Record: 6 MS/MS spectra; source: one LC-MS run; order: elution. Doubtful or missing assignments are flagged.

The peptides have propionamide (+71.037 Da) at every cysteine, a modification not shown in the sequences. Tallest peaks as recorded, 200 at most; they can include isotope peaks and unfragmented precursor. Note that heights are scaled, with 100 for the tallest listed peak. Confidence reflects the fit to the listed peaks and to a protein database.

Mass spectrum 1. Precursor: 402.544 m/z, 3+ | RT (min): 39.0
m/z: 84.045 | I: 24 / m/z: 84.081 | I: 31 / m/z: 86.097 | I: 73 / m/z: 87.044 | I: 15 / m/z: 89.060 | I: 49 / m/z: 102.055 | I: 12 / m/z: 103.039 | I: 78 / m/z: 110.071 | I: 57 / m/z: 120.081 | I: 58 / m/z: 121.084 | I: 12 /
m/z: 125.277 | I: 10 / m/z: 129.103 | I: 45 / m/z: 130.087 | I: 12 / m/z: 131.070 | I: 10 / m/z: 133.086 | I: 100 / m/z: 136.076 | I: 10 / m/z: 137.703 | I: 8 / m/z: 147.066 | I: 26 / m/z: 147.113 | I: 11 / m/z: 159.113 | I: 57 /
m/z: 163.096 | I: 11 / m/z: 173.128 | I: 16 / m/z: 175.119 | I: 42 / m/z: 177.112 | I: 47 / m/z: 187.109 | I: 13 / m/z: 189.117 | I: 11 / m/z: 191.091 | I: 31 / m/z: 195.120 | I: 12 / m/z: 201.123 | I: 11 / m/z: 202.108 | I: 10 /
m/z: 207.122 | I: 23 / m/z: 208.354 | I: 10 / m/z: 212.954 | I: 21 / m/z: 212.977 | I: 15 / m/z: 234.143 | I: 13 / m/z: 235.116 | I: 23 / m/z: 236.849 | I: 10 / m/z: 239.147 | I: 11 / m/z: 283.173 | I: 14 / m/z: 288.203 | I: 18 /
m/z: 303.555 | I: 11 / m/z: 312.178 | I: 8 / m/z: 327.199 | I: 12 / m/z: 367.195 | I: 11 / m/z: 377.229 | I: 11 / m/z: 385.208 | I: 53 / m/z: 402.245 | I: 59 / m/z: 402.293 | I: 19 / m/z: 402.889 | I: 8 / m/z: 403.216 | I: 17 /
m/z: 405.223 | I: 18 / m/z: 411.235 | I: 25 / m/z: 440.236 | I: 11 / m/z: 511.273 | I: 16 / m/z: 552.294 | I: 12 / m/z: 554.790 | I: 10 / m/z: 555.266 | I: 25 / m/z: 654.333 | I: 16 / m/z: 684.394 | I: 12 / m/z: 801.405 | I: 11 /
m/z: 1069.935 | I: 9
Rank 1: PGLHFVDQHR
Confidence in the match: high, 98%
Alternatives: -
Backbone bonds with an ion: 7 of 9 | Order taken from the database: G2-H4
Fragment assignments: 84.045 = imm. Q-NH3, 86.097 = imm. L/I, 110.071 = imm. H, 120.081 = imm. F, 121.084 = imm. F M+1, 175.119 = y1, 312.178 = y2, 377.229 = a4, 405.223 = b4, 440.236 = y3, 552.294 = b5, 554.790 = y9²⁺, 555.266 = y4, 654.333 = y5, 801.405 = y6

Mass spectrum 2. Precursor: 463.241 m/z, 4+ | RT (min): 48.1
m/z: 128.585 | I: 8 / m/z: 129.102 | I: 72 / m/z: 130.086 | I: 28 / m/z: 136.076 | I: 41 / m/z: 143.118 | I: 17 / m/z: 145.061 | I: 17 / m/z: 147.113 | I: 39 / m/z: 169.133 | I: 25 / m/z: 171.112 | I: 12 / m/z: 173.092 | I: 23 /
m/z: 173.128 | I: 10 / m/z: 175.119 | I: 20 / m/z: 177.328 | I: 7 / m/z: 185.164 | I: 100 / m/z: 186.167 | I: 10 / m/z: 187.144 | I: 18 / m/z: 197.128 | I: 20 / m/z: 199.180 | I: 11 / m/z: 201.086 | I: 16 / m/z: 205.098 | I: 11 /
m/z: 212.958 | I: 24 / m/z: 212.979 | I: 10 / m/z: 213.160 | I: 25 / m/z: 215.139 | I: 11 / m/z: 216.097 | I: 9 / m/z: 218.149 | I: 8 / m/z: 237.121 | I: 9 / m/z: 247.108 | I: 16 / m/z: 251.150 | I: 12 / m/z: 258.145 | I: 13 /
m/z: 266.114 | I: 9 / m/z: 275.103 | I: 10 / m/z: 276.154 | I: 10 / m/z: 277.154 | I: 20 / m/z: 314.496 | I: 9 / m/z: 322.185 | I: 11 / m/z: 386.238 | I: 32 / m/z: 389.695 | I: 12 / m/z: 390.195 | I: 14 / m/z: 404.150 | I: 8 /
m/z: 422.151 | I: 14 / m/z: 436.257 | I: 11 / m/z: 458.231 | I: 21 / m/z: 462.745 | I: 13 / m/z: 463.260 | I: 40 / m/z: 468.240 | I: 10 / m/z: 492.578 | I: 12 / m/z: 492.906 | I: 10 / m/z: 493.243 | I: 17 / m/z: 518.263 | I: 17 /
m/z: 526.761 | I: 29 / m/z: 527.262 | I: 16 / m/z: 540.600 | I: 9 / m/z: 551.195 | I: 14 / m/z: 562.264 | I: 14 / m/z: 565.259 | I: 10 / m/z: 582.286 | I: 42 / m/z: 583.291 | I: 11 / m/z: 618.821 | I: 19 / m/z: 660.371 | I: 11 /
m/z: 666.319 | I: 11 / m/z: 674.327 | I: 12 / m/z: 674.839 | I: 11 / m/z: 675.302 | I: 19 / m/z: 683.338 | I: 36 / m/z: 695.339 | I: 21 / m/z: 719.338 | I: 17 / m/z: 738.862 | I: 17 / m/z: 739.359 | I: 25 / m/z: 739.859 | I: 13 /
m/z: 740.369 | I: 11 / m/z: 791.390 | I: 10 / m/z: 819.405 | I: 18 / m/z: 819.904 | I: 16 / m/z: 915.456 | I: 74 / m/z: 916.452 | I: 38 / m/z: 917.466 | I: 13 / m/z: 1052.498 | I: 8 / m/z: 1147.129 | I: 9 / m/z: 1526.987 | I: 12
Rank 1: VLGSQEALHPVHYE[Methyl]EK
Confidence in the match: fairly high, 85%
Alternatives: -
Backbone bonds with an ion: 8 of 15 | Order taken from the database: V1-L2, G3-Q5, A7-L8, P10-V11, H12-E14
Fragment assignments: 129.102 = y1-H2O, 130.086 = y1-NH3, 136.076 = imm. Y, 143.118 = internal LG-CO, 145.061 = internal GS, 147.113 = y1, 169.133 = internal PV-CO, 171.112 = internal LG, 173.092 = internal EA-CO, 185.164 = a2, 186.167 = a2 M+1, 197.128 = internal PV, 201.086 = internal EA, 213.160 = b2, 216.097 = internal SQ, 251.150 = internal LH, 258.145 = y2-H2O, 276.154 = y2, 322.185 = internal ALH, 458.231 = y7²⁺, 468.240 = b5-NH3, 526.761 = y8²⁺, 527.262 = y8²⁺ M+1, 618.821 = y10²⁺, 674.327 = y11-H2O²⁺, 674.839 = y11-NH3²⁺, 683.338 = y11²⁺, 719.338 = y5, 738.862 = y12-NH3²⁺, 739.359 = y12-NH3²⁺ M+1, 739.859 = y12-NH3²⁺ M+2, 819.405 = y14²⁺, 819.904 = y14²⁺ M+1, 915.456 = y7, 916.452 = y7 M+1

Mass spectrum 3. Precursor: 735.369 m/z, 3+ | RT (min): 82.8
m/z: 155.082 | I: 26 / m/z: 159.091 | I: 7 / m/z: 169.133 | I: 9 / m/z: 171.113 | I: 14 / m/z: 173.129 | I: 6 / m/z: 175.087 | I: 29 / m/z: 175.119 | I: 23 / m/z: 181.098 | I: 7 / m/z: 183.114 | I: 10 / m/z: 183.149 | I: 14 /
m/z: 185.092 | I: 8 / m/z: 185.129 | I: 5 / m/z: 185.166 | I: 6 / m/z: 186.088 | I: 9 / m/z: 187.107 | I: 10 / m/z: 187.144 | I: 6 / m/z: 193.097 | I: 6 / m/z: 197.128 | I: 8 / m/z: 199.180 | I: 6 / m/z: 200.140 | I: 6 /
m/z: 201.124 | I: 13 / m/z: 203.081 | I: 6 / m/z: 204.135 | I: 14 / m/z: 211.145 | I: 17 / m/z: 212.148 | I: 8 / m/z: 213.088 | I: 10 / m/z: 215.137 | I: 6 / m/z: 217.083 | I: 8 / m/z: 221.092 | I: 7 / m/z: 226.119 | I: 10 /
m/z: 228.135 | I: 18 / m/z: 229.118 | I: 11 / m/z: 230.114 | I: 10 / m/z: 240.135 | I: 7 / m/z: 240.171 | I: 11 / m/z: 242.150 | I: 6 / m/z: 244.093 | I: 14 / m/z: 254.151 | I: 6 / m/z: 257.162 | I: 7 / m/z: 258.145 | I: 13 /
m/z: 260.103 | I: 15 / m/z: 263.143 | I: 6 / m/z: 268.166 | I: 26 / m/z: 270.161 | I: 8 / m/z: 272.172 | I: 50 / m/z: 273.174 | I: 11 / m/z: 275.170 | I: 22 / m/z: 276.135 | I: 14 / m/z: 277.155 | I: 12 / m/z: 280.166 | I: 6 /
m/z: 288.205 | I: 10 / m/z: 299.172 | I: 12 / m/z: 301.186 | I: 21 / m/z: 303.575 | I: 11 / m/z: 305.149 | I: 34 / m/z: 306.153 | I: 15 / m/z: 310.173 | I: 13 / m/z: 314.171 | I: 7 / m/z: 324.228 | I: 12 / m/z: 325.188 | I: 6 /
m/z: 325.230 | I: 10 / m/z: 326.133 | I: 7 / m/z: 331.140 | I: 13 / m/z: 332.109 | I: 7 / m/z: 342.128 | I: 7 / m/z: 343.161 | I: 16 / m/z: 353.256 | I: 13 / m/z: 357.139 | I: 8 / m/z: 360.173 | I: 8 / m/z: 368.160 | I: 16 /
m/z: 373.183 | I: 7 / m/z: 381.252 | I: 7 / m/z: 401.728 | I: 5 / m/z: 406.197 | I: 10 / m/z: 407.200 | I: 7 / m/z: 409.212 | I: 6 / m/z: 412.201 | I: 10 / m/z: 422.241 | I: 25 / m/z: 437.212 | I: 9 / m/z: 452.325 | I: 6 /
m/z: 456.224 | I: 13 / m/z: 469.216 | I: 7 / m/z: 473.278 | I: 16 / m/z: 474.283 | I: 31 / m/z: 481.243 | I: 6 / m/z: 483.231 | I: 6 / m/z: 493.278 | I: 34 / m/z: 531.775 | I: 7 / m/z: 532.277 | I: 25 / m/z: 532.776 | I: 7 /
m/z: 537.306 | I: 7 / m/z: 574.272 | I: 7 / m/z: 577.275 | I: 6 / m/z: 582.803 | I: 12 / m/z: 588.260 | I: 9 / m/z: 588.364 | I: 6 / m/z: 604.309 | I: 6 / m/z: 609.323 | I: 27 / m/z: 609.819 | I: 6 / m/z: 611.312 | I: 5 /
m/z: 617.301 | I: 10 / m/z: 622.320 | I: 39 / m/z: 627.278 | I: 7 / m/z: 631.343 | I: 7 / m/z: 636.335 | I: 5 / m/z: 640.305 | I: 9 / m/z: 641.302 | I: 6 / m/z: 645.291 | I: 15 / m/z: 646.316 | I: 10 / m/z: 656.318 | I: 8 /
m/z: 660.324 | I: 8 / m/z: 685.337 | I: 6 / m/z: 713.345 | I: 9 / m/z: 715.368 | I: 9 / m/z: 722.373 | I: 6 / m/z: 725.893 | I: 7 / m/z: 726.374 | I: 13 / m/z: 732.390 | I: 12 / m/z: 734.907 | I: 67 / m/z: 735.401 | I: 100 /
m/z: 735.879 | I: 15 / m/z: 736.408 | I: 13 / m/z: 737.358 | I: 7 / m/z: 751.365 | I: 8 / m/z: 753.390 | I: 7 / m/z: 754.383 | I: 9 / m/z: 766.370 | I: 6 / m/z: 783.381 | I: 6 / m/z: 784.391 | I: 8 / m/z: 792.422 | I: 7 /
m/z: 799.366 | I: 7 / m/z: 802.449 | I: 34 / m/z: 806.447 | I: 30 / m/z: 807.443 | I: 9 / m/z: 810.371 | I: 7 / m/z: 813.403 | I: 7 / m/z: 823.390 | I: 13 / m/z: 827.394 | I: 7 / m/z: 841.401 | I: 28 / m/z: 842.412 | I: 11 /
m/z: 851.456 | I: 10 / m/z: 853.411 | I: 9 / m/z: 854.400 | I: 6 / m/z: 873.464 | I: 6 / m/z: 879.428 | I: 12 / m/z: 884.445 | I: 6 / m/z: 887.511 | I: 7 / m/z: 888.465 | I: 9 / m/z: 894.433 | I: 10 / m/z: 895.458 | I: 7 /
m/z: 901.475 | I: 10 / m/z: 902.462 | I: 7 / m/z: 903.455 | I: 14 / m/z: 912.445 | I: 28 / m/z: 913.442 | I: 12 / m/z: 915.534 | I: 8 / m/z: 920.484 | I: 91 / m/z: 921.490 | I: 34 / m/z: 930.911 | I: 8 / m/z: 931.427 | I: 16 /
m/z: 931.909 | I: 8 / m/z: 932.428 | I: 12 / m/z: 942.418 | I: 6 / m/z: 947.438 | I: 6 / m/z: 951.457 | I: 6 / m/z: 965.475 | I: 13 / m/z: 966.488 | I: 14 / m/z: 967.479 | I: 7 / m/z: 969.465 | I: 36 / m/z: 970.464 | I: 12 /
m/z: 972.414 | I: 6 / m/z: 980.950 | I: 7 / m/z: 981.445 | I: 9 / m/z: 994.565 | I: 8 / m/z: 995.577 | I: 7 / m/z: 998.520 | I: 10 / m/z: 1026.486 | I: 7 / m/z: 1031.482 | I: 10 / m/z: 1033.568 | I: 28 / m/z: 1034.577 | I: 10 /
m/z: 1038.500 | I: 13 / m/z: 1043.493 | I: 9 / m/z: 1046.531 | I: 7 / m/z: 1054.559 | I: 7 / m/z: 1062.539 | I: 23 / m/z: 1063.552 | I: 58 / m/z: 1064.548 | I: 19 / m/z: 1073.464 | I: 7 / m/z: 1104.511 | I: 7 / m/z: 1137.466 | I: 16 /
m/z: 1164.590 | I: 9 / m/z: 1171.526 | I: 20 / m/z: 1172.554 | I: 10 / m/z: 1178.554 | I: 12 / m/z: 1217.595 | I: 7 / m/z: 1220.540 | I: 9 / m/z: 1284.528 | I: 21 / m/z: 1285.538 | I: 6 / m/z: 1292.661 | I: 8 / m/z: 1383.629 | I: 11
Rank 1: GATDDKGPVAGW[Oxidation]INALEAFQK
Confidence in the match: fairly high, 90%
Alternatives: -
Backbone bonds with an ion: 13 of 20 | Order taken from the database: G1-T3, D4-K6, P8-V9, A15-L16, Q20-K21
Fragment assignments: 159.091 = imm. W, 228.135 = internal VAG, 230.114 = b3, 254.151 = internal GPV, 257.162 = y2-H2O, 258.145 = y2-NH3, 268.166 = internal PVA, 275.170 = y2, 299.172 = internal INA, 314.171 = internal ALE, 325.188 = internal GPVA, 331.140 = internal AGW[Oxidation], 332.109 = internal TDD, 412.201 = b9-H2O²⁺, 422.241 = y3, 493.278 = y4, 577.275 = b12-H2O²⁺, 588.260 = b6, 604.309 = y5-H2O, 609.323 = y10-H2O²⁺, 622.320 = y5, 627.278 = b7-H2O, 645.291 = b7, 783.381 = b16-NH3²⁺, 806.447 = y7, 807.443 = y7 M+1, 823.390 = b9-H2O, 841.401 = b9, 842.412 = b9 M+1, 884.445 = a10, 894.433 = b10-H2O, 902.462 = y8-H2O, 903.455 = y8-NH3, 912.445 = b10, 913.442 = b10 M+1, 920.484 = y8, 921.490 = y8 M+1, 951.457 = b11-H2O, 965.475 = b19²⁺, 969.465 = b11, 970.464 = b11 M+1, 1033.568 = y9, 1034.577 = y9 M+1, 1171.526 = b12, 1292.661 = y11

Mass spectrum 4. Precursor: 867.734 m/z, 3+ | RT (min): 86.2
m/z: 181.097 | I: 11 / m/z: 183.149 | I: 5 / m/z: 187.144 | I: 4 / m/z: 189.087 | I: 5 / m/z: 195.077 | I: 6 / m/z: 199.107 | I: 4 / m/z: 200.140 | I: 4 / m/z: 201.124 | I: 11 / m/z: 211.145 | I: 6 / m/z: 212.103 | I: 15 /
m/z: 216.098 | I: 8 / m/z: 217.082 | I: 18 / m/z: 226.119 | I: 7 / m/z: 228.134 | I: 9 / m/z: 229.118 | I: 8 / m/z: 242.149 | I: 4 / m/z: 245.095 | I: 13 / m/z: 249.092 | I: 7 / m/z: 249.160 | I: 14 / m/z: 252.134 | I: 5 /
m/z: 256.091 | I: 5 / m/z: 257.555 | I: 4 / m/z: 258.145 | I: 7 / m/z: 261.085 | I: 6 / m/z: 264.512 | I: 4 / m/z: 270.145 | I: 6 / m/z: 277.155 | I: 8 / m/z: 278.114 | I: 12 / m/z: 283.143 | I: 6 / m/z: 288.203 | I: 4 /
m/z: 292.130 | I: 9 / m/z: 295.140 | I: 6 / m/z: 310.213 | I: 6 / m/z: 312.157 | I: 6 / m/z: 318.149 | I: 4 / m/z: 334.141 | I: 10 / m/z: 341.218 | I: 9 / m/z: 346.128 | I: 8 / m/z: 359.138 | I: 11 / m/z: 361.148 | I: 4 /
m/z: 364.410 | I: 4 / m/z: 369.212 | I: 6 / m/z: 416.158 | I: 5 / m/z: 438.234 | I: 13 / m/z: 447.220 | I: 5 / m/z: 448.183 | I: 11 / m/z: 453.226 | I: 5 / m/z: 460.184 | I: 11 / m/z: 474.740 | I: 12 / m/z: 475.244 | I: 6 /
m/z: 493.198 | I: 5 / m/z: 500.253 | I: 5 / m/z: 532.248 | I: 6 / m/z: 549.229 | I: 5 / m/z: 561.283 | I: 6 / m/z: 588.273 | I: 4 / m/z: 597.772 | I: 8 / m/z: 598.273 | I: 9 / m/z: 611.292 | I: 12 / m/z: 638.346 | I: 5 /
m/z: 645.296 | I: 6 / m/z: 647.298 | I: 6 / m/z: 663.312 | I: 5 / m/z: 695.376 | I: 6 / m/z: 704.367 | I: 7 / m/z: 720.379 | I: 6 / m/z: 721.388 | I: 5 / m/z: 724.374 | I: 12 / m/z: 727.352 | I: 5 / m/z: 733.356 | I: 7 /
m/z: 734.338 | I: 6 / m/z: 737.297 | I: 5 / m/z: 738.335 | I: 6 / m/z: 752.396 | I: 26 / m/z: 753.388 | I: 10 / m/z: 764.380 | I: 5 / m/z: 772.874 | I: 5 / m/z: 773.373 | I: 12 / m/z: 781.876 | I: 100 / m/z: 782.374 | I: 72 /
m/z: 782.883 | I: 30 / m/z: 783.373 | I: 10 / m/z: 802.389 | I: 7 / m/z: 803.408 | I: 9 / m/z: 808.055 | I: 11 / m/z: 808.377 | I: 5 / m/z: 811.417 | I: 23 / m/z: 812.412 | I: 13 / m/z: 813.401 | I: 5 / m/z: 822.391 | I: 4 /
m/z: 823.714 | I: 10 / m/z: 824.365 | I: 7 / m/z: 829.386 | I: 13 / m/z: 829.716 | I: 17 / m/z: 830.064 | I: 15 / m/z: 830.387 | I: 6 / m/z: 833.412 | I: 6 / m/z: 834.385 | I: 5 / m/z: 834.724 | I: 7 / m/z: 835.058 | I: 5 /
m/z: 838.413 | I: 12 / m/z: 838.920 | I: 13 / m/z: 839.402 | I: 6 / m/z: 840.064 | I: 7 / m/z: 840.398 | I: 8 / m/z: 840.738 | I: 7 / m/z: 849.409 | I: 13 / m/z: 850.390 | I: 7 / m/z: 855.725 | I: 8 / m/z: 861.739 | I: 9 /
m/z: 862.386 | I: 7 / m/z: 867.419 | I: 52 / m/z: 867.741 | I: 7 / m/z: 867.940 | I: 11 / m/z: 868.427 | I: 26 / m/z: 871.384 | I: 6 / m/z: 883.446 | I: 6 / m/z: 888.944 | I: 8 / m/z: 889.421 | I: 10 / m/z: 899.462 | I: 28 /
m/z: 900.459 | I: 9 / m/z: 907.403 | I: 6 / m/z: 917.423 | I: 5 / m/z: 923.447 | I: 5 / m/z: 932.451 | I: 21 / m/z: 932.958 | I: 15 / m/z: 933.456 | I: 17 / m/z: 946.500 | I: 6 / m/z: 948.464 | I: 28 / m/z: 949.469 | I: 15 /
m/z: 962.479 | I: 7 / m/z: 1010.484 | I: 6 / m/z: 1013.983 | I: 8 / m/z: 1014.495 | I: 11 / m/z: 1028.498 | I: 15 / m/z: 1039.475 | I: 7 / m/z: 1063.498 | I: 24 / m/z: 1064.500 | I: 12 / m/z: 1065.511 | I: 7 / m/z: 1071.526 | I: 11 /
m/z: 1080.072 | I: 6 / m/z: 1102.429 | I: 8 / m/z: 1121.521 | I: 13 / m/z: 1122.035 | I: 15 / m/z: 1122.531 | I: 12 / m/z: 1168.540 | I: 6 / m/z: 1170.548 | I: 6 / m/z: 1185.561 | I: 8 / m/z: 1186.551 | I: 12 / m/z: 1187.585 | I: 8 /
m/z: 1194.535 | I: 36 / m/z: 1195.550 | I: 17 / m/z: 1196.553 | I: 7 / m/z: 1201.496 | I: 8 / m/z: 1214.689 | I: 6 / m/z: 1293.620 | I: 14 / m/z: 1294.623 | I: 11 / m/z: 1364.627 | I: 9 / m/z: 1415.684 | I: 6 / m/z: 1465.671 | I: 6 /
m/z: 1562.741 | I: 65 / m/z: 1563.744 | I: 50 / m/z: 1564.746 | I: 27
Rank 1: NPM[Oxidation]TNYSTIPTAVMDHSISAFMR selected as M+1
Confidence in the match: fairly high, 95%
Alternatives: -
Backbone bonds with an ion: 19 of 22 | Order taken from the database: S19-A20, F21-R23
Fragment assignments: 181.097 = internal PT-H2O, 183.149 = internal IP-CO, 189.087 = internal ST, 195.077 = b2-NH3, 199.107 = internal PT, 201.124 = internal SI, 211.145 = internal IP, 212.103 = b2, 216.098 = internal TN, 245.095 = internal PM[Oxidation], 252.134 = internal PTA-H2O, 270.145 = internal PTA, 278.114 = internal NY, 295.140 = b3-CH4SO, 359.138 = b3, 369.212 = internal PTAV, 453.226 = y3, 460.184 = b4, 474.740 = y8²⁺, 475.244 = y8²⁺ M+1, 500.253 = internal PTAVM, 532.248 = y9²⁺, 597.772 = y10²⁺, 598.273 = y10²⁺ M+1, 611.292 = y5, 647.298 = y11²⁺, 724.374 = y6, 733.356 = y13²⁺, 737.297 = b6, 772.874 = y14-H2O²⁺, 773.373 = y14-NH3²⁺, 781.876 = y14²⁺, 782.374 = y14²⁺ M+1, 782.883 = y14²⁺ M+2, 811.417 = y7, 829.386 = y22³⁺, 829.716 = y22³⁺ M+1, 838.413 = y15²⁺, 838.920 = y15²⁺ M+1, 861.739 = p-NH3³⁺, 888.944 = y16²⁺, 923.447 = y17-H2O²⁺, 932.451 = y17²⁺, 932.958 = y17²⁺ M+1, 933.456 = y17²⁺ M+2, 948.464 = y8, 949.469 = y8 M+1, 1013.983 = y18²⁺, 1063.498 = y9, 1064.500 = y9 M+1, 1065.511 = y9 M+2, 1121.521 = y20²⁺, 1186.551 = y21-NH3²⁺, 1194.535 = y10, 1293.620 = y11, 1294.623 = y11 M+1, 1364.627 = y12, 1465.671 = y13, 1562.741 = y14, 1563.744 = y14 M+1, 1564.746 = y14 M+2

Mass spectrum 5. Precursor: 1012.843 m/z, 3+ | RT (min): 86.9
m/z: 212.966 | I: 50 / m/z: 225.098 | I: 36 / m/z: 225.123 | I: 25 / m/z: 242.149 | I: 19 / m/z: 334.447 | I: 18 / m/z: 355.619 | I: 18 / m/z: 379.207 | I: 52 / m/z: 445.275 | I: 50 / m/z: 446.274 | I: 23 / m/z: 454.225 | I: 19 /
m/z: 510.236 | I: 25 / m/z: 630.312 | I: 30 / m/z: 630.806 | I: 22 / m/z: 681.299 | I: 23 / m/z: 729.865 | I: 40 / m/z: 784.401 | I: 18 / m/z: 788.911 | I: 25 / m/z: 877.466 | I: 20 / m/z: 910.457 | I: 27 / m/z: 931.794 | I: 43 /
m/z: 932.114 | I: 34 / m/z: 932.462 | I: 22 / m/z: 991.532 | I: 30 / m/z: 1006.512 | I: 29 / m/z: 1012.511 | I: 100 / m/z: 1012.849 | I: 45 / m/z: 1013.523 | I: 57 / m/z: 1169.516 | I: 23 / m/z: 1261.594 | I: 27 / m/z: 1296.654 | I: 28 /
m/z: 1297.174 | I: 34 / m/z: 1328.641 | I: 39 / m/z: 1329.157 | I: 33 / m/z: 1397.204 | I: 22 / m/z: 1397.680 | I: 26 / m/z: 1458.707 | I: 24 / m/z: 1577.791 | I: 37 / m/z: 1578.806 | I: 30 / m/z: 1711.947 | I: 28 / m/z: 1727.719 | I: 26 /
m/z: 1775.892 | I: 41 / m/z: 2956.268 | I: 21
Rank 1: IQHSITAQDHQPTPDSCIISM[Oxidation]VVGQLK selected as M+3
Confidence in the match: low, 55%
Alternatives: -
Fragment assignments: 225.123 = b2-NH3, 242.149 = b2, 379.207 = b3, 445.275 = y4, 446.274 = y4 M+1, 630.312 = b11²⁺, 788.911 = y14²⁺, 877.466 = y8

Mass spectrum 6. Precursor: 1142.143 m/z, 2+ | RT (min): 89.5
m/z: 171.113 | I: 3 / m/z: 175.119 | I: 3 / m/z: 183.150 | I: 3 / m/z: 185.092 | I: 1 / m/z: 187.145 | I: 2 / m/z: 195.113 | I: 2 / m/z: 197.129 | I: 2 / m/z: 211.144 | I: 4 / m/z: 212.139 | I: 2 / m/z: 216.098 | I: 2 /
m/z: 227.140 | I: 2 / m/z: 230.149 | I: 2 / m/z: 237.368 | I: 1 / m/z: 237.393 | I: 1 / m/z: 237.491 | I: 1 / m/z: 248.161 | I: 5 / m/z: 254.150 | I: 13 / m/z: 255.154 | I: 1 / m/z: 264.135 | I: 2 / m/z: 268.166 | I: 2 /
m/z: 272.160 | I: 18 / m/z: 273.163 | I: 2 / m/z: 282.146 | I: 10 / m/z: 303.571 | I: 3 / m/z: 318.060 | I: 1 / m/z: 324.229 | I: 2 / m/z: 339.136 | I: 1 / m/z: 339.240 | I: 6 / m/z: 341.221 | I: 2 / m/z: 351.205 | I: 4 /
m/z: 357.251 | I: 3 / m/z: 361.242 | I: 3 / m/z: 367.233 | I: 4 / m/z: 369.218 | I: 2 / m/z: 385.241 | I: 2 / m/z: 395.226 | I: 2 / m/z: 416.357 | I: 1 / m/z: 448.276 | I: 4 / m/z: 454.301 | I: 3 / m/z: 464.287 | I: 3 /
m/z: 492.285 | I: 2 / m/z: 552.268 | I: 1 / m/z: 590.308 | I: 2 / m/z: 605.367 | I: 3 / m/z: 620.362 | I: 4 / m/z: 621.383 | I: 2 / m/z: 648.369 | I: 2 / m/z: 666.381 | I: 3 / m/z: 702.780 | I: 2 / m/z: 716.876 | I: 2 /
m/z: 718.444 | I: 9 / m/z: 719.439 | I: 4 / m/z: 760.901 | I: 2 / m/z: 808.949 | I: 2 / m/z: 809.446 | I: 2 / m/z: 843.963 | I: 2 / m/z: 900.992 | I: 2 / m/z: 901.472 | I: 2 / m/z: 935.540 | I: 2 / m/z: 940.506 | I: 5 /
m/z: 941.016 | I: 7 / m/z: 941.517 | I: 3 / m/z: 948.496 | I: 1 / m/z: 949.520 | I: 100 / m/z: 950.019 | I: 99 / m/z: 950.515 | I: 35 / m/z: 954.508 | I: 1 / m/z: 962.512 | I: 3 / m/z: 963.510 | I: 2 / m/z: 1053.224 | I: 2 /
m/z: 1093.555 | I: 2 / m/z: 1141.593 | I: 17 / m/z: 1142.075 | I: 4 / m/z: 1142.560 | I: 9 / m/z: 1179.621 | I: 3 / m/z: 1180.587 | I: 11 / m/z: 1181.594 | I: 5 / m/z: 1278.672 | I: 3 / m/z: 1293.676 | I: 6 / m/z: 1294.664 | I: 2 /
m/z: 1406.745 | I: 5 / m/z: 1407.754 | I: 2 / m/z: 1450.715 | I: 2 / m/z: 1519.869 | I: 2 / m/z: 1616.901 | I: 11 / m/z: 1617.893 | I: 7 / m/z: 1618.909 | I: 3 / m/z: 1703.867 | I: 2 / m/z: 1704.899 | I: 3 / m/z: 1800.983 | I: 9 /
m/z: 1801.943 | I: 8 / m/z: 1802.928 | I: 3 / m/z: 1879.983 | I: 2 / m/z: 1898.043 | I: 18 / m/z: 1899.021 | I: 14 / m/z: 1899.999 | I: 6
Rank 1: LGTLPPSPLLLSMNEVTASLTK selected as M+1
Confidence in the match: high, 99%
Alternatives: -
Backbone bonds with an ion: 15 of 21 | Order taken from the database: L1-G2, P6-S7, P8-L9, N14-E15, T17-A18, T21-K22
Fragment assignments: 171.113 = b2, 183.150 = internal LP-CO, 185.092 = internal PS, 195.113 = internal PP, 211.144 = internal LP, 230.149 = y2-H2O, 248.161 = y2, 254.150 = b3-H2O, 255.154 = b3-H2O M+1, 264.135 = internal PPS-H2O, 272.160 = b3, 273.163 = b3 M+1, 282.146 = internal PPS, 324.229 = internal PLL, 357.251 = a4, 361.242 = y3, 367.233 = b4-H2O, 385.241 = b4, 395.226 = internal LPPS, 448.276 = y4, 464.287 = b5-H2O, 492.285 = internal PPSPL, 605.367 = internal PPSPLL, 620.362 = y6, 648.369 = b7-H2O, 666.381 = b7, 719.439 = y7, 808.949 = y15²⁺, 809.446 = y15²⁺ M+1, 843.963 = y16-NH3²⁺, 900.992 = y17²⁺, 940.506 = y18-H2O²⁺, 941.016 = y18-NH3²⁺, 941.517 = y18-NH3²⁺ M+1, 949.520 = y18²⁺, 950.019 = y18²⁺ M+1, 950.515 = y18²⁺ M+2, 962.512 = y9, 963.510 = y9 M+1, 1093.555 = y10, 1180.587 = y11, 1181.594 = y11 M+1, 1293.676 = y12, 1406.745 = y13, 1407.754 = y13 M+1, 1616.901 = y15, 1617.893 = y15 M+1, 1618.909 = y15 M+2, 1800.983 = y17, 1898.043 = y18

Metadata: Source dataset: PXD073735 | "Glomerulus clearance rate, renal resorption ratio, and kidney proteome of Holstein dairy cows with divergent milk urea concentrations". Organism of origin: Bos taurus. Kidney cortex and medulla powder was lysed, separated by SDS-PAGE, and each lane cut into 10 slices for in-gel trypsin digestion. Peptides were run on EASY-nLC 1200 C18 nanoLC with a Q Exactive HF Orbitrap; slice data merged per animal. Conditions of this sample: strain: German Holstein; material: kidney cortex and medulla; medium: total mixed ration, 15% crude protein. Proteins were cut into peptides with trypsin. Recorded on Q Exactive HF.